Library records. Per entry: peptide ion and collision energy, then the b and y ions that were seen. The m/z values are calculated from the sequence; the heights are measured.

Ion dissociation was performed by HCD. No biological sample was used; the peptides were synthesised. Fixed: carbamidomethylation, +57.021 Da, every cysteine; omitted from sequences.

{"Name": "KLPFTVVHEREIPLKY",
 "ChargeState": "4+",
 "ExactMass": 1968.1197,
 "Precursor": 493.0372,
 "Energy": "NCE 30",
 "m_z": [182.081, 242.186, 260.660, 294.181, 310.176, 339.239, 343.715, 395.552, 403.236, 423.260, 428.575, 446.251, 459.774, 461.598, 461.779, 483.945, 486.307, 495.280, 516.296, 520.313, 524.295, 526.300, 544.303, 553.991, 576.654, 587.355, 592.825, 596.689, 614.349, 633.397, 642.359, 668.872, 686.424, 691.893, 725.414, 742.417, 773.941, 785.492, 815.951, 830.483, 864.478, 1047.583],
 "relInt": [29, 15, 2, 1, 16, 13, 1, 7, 1, 1, 8, 2, 1, 3, 1, 5, 5, 2, 12, 13, 6, 1, 6, 2, 100, 7, 27, 2, 10, 1, 23, 1, 6, 9, 6, 22, 6, 1, 13, 4, 2, 1],
 "assignment": ["y1", "b2", "y4(2+)", "b5(2+)", "y2", "b3", "b6(2+)", "y9(3+)", "b10(3+)", "y3", "y10(3+)", "b11(3+)", "y7(2+)", "y11(3+)", "b8(2+)", "b12(3+)", "b4", "y12(3+)", "b13(3+)", "y4", "y8(2+)", "b9(2+)", "y13(3+)", "b14(3+)", "y14(3+)", "b5", "y9(2+)", "b15(3+)", "y15(3+)", "y5", "y10(2+)", "b11(2+)", "b6", "y11(2+)", "b12(2+)", "y12(2+)", "b13(2+)", "b7", "y13(2+)", "b14(2+)", "y14(2+)", "y8"]}

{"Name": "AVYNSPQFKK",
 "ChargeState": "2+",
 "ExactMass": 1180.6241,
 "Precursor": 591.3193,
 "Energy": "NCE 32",
 "m_z": [147.113, 171.113, 275.208, 334.176, 422.276, 448.219, 506.267, 535.251, 555.801, 647.388, 734.420, 848.462, 1011.526],
 "relInt": [43, 66, 17, 15, 13, 8, 100, 11, 20, 46, 44, 63, 95],
 "assignment": ["y1", "b2", "y2", "b3", "y3", "b4", "y8(2+)", "b5", "y9(2+)", "y5", "y6", "y7", "y8"]}

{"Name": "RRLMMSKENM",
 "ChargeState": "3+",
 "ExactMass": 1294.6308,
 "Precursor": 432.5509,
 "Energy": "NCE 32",
 "m_z": [150.058, 157.108, 264.101, 279.171, 344.691, 388.207, 452.254, 516.776, 573.797, 688.375, 775.407],
 "relInt": [42, 5, 11, 4, 7, 61, 100, 72, 37, 6, 9],
 "assignment": ["y1", "b2(2+)", "y2", "b4(2+)", "b5(2+)", "b6(2+)", "b7(2+)", "b8(2+)", "b9(2+)", "b5", "b6"]}

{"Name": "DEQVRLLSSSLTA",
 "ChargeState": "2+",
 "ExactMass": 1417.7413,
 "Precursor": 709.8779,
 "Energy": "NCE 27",
 "m_z": [191.103, 245.077, 304.187, 371.198, 373.135, 391.219, 427.740, 471.256, 472.204, 478.251, 514.772, 558.288, 565.283, 614.830, 628.305, 665.354, 678.367, 741.389, 791.451, 854.473, 941.505, 947.552, 1028.537, 1046.620, 1115.569, 1174.679, 1228.653],
 "relInt": [100, 6, 7, 4, 10, 3, 8, 18, 4, 3, 3, 10, 7, 3, 8, 61, 3, 11, 1, 54, 18, 5, 17, 2, 41, 1, 56],
 "assignment": ["y2", "b2", "y3", "b6(2+)", "b3", "y4", "b7(2+)", "b8(2+)", "b4", "y5", "b9(2+)", "b10(2+)", "y6", "b11(2+)", "b5", "b12(2+)", "y7", "b6", "y8", "b7", "b8", "y9", "b9", "y10", "b10", "y11", "b11"]}

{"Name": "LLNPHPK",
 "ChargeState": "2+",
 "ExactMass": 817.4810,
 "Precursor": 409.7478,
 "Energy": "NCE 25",
 "m_z": [147.113, 227.175, 244.166, 296.664, 341.218, 353.206, 381.224, 478.277, 592.320, 705.404],
 "relInt": [20, 46, 24, 4, 6, 3, 38, 47, 100, 40],
 "assignment": ["y1", "b2", "y2", "y5(2+)", "b3", "y6(2+)", "y3", "y4", "y5", "y6"]}

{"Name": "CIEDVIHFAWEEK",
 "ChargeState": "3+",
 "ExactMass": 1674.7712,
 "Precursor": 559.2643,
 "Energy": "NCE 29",
 "m_z": [147.113, 274.122, 276.155, 405.195, 405.198, 434.205, 473.725, 518.192, 530.267, 579.801, 591.277, 617.260, 637.314, 662.314, 701.836, 758.378, 809.383, 946.442, 1059.526],
 "relInt": [15, 17, 23, 2, 2, 6, 23, 7, 14, 16, 8, 3, 25, 16, 100, 22, 36, 30, 7],
 "assignment": ["y1", "b2", "y2", "y6(2+)", "y3", "b7(2+)", "y7(2+)", "b4", "y8(2+)", "y9(2+)", "y4", "b5", "y10(2+)", "y5", "y11(2+)", "y12(2+)", "y6", "y7", "y8"]}

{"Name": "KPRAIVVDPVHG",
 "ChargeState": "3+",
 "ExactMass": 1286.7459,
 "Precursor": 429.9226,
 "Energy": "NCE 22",
 "m_z": [205.113, 213.098, 262.627, 283.692, 312.161, 312.167, 333.227, 361.695, 382.761, 409.219, 418.237, 440.274, 488.801, 524.246, 538.335, 566.377, 580.333, 623.315, 665.446, 722.383, 764.514, 879.541, 976.594],
 "relInt": [3, 43, 4, 9, 10, 10, 45, 1, 29, 57, 2, 58, 22, 42, 31, 10, 100, 34, 17, 6, 2, 4, 1],
 "assignment": ["y4(2+)", "y2", "y5(2+)", "b5(2+)", "y6(2+)", "y3", "b6(2+)", "y7(2+)", "b7(2+)", "y4", "y8(2+)", "b8(2+)", "b9(2+)", "y5", "b10(2+)", "b5", "y11(2+)", "y6", "b6", "y7", "b7", "b8", "b9"]}